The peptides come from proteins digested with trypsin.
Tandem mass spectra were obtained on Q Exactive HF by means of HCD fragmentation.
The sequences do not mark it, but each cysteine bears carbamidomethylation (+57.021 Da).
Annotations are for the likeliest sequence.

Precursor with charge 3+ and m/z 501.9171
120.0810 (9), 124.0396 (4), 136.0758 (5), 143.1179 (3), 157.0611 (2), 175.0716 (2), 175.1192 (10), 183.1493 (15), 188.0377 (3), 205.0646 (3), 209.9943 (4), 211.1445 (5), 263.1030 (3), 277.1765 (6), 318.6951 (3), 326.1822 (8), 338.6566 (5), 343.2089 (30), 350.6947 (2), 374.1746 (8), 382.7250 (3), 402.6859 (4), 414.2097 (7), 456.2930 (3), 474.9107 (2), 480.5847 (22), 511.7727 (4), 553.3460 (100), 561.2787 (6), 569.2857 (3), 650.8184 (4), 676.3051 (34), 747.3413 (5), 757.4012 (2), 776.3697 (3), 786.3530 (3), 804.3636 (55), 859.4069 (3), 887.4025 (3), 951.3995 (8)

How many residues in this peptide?
Residue count: 14.

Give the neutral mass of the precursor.
Using (m/z − 1.00728) × 3, the mass is 1502.729 Da.

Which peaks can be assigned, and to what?
175.1192 y1, 343.2089 y3, 456.2930 y4, 553.3460 y5, 277.1765 y5^2+, 350.6947 y6^2+, 757.4012 y7, 414.2097 b4, 561.2787 b5, 676.3051 b6, 338.6566 b6^2+, 747.3413 b7, 374.1746 b7^2+, 804.3636 b8, 402.6859 b8^2+, 951.3995 b9, 326.1822 y3-17, 318.6951 y6-64^2+, 786.3530 b8-18, 887.4025 b9-64, 776.3697 a8, 480.5847 precursor-64^3+, 183.1493 int(PI-28), 205.0646 int(GM[Oxidation]), 211.1445 int(PI), 263.1030 int(FD), 120.0810 Imm-F

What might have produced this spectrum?
RDAAFDAGM[Oxidation]PIPAR
ID confidence: 99%

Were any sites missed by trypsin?
1 skipped, after R1.

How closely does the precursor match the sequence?
Against the calculated m/z of 501.9173, the error is -0.3 ppm.